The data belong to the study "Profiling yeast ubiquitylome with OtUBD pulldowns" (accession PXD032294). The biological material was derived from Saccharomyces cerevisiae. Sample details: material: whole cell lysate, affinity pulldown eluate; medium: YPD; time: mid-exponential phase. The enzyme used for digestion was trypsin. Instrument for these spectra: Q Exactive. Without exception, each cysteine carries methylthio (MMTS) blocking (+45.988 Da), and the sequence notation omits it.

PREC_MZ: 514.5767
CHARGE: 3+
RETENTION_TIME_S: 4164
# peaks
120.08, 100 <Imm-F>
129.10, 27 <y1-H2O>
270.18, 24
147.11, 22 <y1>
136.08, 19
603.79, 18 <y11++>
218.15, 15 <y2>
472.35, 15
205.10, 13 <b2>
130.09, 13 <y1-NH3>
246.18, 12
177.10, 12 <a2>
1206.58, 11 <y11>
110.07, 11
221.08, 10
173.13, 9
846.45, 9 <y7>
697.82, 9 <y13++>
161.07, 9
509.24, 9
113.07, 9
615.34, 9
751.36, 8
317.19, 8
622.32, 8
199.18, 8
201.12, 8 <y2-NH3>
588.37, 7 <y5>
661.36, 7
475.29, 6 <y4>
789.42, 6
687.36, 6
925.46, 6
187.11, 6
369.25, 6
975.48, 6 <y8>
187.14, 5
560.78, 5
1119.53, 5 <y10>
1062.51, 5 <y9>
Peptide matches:
1) FGMSGSEEELKEAK: very strong
Modified residues: none
Calculated monoisotopic mass: 1540.7079 Da
Precursor mass error: +0.2 ppm
Bonds covered: 11 of 13
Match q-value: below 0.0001
Protein: Phospholipid-transporting ATPase DNF2 (DNF2, Q12675)
Location: 1088-1101
Protein's organism: Saccharomyces cerevisiae